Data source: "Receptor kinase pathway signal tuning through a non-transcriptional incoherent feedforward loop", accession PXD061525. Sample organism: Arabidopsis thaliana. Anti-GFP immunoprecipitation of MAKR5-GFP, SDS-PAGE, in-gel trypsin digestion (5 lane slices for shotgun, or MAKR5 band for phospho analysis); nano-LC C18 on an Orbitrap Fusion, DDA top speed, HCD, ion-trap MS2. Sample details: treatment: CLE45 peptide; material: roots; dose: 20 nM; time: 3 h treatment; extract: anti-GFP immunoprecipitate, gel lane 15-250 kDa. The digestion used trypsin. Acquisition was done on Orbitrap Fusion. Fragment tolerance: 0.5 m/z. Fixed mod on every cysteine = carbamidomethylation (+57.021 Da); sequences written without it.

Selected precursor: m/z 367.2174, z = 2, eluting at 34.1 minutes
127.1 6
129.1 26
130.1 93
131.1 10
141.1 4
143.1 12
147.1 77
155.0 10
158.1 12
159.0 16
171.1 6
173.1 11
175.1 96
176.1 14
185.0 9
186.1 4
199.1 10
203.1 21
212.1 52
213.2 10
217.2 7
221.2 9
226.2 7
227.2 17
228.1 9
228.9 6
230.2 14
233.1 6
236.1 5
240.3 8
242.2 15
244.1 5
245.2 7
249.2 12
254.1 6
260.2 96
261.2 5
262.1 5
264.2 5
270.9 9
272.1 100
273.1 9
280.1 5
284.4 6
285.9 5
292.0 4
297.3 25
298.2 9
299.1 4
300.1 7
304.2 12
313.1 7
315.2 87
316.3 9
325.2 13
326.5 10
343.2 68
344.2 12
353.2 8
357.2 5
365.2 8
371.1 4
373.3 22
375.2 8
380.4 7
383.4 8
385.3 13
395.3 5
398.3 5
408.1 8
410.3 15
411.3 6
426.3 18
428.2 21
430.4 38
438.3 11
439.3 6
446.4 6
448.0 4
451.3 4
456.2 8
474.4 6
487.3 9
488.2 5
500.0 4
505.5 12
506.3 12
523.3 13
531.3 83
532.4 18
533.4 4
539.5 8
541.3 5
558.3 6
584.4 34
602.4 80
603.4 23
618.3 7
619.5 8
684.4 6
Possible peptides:
#1 MATGLIK, probability 0.99
Monoisotopic mass: 732.4204 Da
Precursor mass error: -0.2 ppm
Share of listed intensity explained: 42%
Bonds covered: 6 of 6
Residues whose order the peaks leave open: none
Marked peaks: 129.1 is y1-H2O, 130.1 is y1-NH3, 147.1 is y1, 175.1 is a2, 185.0 is b2-H2O, 203.1 is b2, 242.2 is y2-H2O, 260.2 is y2, 304.2 is b3, 373.3 is y3, 430.4 is y4, 456.2 is b5-H2O, 474.4 is b5, 531.3 is y5, 532.4 is y5 isotope, 602.4 is y6, 603.4 is y6 isotope